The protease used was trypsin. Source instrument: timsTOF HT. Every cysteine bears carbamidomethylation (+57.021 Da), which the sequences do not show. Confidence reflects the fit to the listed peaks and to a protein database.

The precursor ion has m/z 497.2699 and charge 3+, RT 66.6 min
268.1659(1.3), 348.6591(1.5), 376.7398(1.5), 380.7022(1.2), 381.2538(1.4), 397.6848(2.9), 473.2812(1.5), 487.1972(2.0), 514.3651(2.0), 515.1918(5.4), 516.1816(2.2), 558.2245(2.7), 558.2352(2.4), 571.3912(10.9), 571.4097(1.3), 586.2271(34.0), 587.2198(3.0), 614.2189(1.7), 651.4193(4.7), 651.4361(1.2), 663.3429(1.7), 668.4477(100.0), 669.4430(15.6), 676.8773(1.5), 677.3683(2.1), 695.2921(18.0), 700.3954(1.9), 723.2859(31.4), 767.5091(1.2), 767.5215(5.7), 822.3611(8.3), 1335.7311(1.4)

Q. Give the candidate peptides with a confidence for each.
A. HDDFAHVPGLILR
Posterior probability: 0.99

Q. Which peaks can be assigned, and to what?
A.
668.45  y6
586.23  b5
723.29  b6
695.29  a6
571.39  y5
822.36  b7
515.19  b4
651.42  y6-NH3
558.24  a5
487.20  a4
514.37  y4
676.88  y12++
1335.73  y12-NH3
381.25  PGLI internal
268.17  PGL internal
767.51  y7